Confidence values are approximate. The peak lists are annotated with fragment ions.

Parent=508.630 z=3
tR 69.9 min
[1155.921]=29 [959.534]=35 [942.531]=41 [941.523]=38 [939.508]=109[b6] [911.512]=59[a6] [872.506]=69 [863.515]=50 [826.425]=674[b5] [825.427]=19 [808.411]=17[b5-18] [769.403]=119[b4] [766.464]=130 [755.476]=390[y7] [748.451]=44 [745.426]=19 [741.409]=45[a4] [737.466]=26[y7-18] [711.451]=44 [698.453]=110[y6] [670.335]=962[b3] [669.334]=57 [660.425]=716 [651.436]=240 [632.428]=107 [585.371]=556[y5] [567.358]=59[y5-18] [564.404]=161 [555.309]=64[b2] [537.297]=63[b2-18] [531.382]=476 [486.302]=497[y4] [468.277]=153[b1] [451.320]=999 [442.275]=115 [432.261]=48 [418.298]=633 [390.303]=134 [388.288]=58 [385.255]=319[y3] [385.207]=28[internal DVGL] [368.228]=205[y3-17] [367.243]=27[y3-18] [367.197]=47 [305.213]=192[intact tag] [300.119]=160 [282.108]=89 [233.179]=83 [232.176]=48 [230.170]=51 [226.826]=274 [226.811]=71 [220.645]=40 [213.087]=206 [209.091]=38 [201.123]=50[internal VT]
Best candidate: [TMTpro]-YSDVGLVTPLR, probability 99%
Modifications: a TMTpro tag on the N-terminus; Theoretical neutral mass: 1522.8680 Da; Explained intensity: 47%; Cleavages seen: 8 of 10; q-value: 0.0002; Measured neutral mass: 1522.868 Da; Residues the ladder does not order: P9-R11

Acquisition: The digestion used trypsin. MS/MS acquired on Orbitrap Fusion Lumos.